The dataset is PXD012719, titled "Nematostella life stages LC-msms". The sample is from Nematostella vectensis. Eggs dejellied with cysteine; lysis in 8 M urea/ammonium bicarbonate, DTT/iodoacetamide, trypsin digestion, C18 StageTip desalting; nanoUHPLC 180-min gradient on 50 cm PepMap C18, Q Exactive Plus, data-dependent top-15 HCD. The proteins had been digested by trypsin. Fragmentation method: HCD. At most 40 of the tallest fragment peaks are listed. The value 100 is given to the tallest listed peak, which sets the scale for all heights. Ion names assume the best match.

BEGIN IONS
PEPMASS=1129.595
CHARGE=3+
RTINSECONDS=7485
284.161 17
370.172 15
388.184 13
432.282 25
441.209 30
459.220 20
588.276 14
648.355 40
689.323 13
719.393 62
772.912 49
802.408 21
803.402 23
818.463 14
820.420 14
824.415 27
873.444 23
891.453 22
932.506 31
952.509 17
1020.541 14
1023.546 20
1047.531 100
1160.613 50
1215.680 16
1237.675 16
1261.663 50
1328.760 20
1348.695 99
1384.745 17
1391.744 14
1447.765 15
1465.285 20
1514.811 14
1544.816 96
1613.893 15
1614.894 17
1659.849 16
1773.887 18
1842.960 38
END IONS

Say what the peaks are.
432.282 → y4
648.355 → y6
719.393 → y7
818.463 → y8
932.506 → y9
1047.531 → y10
1160.613 → y11
1261.663 → y12
1348.695 → y13
1447.765 → y14
1544.816 → y15
772.912 → y15(2+)
1659.849 → y16
1773.887 → y17
388.184 → b4
459.220 → b5
820.420 → b8
891.453 → b9
1215.680 → b12
1328.760 → b13
1514.811 → b15
1613.893 → b16
1842.960 → b18
370.172 → b4-H2O
441.209 → b5-H2O
588.276 → b6-H2O
689.323 → b7-H2O
802.408 → b8-H2O
873.444 → b9-H2O
284.161 → int(PVS)
1614.894 → b16 M+1

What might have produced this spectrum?
ATNTAFTLAKPVIGEVNDPVSTIDNVASETLAK (99%)

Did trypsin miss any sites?
None present.